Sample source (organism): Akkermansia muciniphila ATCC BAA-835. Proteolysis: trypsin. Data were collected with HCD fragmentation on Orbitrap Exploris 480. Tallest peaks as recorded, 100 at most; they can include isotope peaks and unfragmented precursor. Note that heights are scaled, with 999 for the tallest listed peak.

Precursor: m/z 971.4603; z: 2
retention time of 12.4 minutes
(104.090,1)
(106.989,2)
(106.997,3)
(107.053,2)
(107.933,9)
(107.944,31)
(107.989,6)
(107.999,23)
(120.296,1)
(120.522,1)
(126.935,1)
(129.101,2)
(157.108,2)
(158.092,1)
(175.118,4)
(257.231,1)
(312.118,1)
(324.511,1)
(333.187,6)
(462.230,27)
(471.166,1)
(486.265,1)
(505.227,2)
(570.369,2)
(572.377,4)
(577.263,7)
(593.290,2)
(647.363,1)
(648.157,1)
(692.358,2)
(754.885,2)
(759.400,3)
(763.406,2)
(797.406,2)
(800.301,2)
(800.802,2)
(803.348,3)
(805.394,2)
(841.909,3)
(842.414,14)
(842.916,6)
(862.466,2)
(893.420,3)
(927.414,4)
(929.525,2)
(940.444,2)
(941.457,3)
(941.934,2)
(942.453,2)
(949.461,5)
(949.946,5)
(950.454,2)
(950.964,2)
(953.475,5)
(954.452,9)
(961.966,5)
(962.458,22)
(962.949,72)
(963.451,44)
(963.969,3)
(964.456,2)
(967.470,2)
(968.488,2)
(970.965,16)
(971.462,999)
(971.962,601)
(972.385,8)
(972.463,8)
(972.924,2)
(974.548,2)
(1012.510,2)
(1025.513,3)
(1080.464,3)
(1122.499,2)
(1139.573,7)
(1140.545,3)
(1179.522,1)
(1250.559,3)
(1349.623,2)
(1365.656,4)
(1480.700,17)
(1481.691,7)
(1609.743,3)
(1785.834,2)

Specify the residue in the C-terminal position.
R = arginine.

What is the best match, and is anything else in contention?
RNGGHAVAVYNPEDETGR
Estimated probability: 0.99
Runners-up: none in contention

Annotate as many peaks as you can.
175.118	y1
333.187	y3
462.230	y4
577.263	y5
803.348	y7
1080.464	y9
1179.522	y10
1250.559	y11
1349.623	y12
1785.834	y17
893.420	y17^2
593.290	b6
692.358	b7
763.406	b8
862.466	b9
1025.513	b10
1139.573	b11
1365.656	b13
1480.700	b14
1609.743	b15
157.108	y1-H2O
158.092	y1-NH3
505.227	b5-NH3
962.458	prec-H2O^2
962.949	prec-NH3^2
971.462	prec^2
963.451	prec-NH3^2 M+1
971.962	prec^2 M+1
972.463	prec^2 M+2
1481.691	b14 M+1

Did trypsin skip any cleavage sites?
1 altogether: after R1.

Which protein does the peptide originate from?
Haloacid dehalogenase-like hydrolase (Amuc_0680, B2UPY2), residues 213 to 230.